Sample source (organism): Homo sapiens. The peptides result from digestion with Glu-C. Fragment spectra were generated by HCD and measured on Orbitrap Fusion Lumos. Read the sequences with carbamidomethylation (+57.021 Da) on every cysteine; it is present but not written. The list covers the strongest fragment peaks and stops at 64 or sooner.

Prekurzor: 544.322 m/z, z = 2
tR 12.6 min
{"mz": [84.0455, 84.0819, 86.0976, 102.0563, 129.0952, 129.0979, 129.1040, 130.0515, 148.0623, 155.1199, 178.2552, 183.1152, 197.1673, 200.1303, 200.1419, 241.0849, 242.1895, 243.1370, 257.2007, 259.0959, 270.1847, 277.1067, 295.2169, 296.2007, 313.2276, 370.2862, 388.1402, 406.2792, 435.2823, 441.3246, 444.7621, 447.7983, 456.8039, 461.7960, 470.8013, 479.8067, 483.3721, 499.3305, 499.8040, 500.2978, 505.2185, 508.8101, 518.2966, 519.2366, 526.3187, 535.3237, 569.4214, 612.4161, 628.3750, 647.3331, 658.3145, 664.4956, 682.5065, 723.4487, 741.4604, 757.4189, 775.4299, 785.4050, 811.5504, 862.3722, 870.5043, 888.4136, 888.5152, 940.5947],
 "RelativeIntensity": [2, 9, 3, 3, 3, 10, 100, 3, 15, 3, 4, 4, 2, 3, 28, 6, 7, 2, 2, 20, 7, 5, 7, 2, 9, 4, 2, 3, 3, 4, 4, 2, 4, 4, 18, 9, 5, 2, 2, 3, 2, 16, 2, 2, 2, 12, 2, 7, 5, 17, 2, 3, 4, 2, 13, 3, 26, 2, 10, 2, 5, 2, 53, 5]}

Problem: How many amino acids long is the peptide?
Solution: Peptide length = 9 residues.

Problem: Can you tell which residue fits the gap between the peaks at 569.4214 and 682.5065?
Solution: Spacing 113.0851 -> leucine or isoleucine (L/I), residue mass 113.0841.

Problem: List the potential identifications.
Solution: AKLKKLEEE
Match confidence: very high

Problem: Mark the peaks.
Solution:
ion	m/z
Imm-E-H2O	84.0455
Imm-K-NH3	84.0819
Imm-L/I	86.0976
Imm-E	102.0563
y1-H2O	130.0515
y1	148.0623
b2-NH3	183.1152
b2	200.1419
int(KL)	242.1895
int(LE)	243.1370
int(KK)	257.2007
y2-H2O	259.0959
y2	277.1067
b3-H2O	295.2169
b3-NH3	296.2007
b3	313.2276
int(KLK)	370.2862
y3-H2O	388.1402
b7(2+)	406.2792
b4	441.3246
y7(2+)	444.7621
b8-H2O(2+)	461.7960
b8(2+)	470.8013
int(LKKL)	483.3721
int(KKLE)	499.3305
y8-H2O(2+)	499.8040
y8-NH3(2+)	500.2978
y8(2+)	508.8101
y4	519.2366
precursor-H2O(2+)	535.3237
b5	569.4214
y5	647.3331
b6-H2O	664.4956
b6	682.5065
y6-H2O	757.4189
y6	775.4299
b7	811.5504
y7-H2O	870.5043
y7	888.5152
b8	940.5947